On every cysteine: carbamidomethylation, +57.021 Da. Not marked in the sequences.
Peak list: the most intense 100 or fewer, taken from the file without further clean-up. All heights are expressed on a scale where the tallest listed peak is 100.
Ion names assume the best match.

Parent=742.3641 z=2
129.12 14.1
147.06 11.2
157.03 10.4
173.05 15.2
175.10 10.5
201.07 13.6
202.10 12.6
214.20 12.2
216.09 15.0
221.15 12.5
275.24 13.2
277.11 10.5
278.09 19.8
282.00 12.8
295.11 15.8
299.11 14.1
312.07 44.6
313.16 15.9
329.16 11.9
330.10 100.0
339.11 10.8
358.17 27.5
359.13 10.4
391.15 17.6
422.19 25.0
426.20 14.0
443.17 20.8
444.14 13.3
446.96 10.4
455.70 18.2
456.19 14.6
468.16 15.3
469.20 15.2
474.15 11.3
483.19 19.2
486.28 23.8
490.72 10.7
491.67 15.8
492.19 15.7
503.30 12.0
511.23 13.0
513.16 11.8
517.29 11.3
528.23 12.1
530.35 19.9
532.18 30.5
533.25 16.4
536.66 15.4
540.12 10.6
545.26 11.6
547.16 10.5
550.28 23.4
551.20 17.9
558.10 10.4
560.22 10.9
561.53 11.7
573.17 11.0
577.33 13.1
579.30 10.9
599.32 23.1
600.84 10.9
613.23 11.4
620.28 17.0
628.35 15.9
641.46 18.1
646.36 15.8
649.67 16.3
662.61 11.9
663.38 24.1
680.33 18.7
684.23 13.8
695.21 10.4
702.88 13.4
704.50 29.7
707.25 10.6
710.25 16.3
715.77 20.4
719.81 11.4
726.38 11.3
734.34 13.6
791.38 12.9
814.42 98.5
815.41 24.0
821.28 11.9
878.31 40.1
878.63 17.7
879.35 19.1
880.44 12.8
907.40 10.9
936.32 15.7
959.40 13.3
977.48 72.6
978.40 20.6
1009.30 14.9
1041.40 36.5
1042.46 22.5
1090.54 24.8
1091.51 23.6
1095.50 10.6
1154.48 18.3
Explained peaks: 147.06 y1 +K | 275.24 y3 +GA | 422.19 y4 +M[+15.9949] | 550.28 y5 +Q | 663.38 y6 +I | 791.38 y7 +Q | 878.31 y8 +S | 1041.40 y9 +Y | 1154.48 y10 +L | 330.10 b3 +NSQ | 443.17 b4 +L | 821.28 b7 +YSQ | 201.07 y2-NH3 | 532.18 y5-H2O | 312.07 b3-H2O | 426.20 b4-NH3 | 1042.46 y9 isotope
Call: NSQLYSQIQM[+15.9949]GAK
Assignment confidence: 0.99
PTMs: oxidation on M10
Mass error: -0.0 ppm
Intensity explained: 25%
Bond coverage: 9 of 12
Species: Trichodesmium erythraeum
Order taken from the database: N1-Q3, G11-A12

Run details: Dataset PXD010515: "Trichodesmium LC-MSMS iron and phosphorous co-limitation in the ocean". Species sampled: Trichodesmium erythraeum IMS101. Digestion of the proteins employed trypsin. Instrument: Orbitrap Fusion. The fragment scans are low resolution (about ±0.5 m/z).